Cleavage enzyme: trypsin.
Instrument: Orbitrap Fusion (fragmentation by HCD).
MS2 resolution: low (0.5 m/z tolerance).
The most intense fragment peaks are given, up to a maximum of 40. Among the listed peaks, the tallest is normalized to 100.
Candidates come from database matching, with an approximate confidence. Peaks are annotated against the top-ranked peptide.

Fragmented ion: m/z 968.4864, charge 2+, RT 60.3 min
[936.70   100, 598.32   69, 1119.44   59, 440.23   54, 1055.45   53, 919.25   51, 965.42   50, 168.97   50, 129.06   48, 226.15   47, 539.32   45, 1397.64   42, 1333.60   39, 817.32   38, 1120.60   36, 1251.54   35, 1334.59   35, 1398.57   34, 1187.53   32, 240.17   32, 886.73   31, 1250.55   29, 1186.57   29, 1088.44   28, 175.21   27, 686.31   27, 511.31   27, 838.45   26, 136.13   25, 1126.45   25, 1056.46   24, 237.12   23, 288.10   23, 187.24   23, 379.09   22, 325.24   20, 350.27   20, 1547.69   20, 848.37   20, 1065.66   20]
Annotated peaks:
168.97,a2
175.21,y1
325.24,b3
379.09,y3
440.23,b4
511.31,a5
539.32,b5
686.31,b6
817.32,b7
848.37,y7
919.25,y16²⁺
1088.44,b10
1119.44,y10
1120.60,y10 iso1
1250.55,y11
1397.64,y12
1398.57,y12 iso1
Best hit: VPKDVFMGVDELQVGM[+15.9949]R
Match confidence: 0.99
Other candidates: none
Modified residues: oxidation on M16
Error: -0.6 ppm
Intensity explained: 42%
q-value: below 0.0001